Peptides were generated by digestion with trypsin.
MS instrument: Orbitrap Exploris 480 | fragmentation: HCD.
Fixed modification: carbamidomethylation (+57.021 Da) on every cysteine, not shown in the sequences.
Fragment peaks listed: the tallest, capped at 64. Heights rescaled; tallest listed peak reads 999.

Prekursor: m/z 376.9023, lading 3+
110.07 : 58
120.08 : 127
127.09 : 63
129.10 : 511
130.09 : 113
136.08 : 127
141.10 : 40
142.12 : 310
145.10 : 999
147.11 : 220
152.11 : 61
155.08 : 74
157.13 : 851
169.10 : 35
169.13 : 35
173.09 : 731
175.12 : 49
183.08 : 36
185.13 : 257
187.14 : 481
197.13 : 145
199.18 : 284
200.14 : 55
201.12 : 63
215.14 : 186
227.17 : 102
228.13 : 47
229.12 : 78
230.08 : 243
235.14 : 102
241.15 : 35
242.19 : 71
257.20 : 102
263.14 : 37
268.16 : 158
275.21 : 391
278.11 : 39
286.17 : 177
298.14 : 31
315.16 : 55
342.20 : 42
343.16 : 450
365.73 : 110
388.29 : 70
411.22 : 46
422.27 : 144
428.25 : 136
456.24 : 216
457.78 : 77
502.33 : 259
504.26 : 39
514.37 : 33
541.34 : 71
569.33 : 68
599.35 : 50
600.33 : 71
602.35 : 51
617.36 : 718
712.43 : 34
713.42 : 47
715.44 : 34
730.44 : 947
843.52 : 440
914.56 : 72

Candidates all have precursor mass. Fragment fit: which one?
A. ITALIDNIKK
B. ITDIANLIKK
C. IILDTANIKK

It's A: ITALIDNIKK. In terms of matched b and y ions, the counts are 13 for A, 6 for B and 5 for C.

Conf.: secure, 99%
Marked peaks: 147.11 (y1), 275.21 (y2), 388.29 (y3), 502.33 (y4), 617.36 (y5), 730.44 (y6), 365.73 (y6^2+), 843.52 (y7), 422.27 (y7^2+), 914.56 (y8), 457.78 (y8^2+), 215.14 (b2), 286.17 (b3), 129.10 (y1-18), 130.09 (y1-17), 257.20 (y2-18), 599.35 (y5-18), 600.33 (y5-17), 712.43 (y6-18), 713.42 (y6-17), 197.13 (b2-18), 268.16 (b3-18), 187.14 (a2), 145.10 (int. TA-28), 155.08 (int. TA-18), 157.13 (int. AL-28), 173.09 (int. TA), 185.13 (int. AL), 199.18 (int. LI-28), 200.14 (int. NI-28), 201.12 (int. ID-28), 227.17 (int. LI), 228.13 (int. NI), 229.12 (int. ID), 230.08 (int. DN), 242.19 (int. IK), 342.20 (int. LID), 343.16 (int. IDN), 456.24 (int. LIDN)